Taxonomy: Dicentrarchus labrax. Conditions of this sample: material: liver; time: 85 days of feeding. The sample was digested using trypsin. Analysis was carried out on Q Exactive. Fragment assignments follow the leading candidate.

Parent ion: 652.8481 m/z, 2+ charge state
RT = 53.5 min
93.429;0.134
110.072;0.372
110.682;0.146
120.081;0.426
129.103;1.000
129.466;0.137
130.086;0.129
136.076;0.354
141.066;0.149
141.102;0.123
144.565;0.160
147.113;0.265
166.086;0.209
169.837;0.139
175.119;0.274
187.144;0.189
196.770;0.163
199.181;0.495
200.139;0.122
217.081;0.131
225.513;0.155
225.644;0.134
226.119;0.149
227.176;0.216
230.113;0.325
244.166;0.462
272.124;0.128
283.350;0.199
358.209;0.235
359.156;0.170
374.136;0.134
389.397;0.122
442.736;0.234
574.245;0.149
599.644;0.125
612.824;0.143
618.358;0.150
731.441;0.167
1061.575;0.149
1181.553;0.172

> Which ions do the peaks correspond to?
ion	m/z
y1-H2O	129.103
y2	244.166
F immonium	120.081
y1	147.113
y3	358.209
b3	359.156
y6	731.441
y5	618.358
b5	574.245
y9	1061.575
b2-H2O	226.119
y1-NH3	130.086

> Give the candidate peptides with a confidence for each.
DKDTNLFLNPK
ID confidence: very high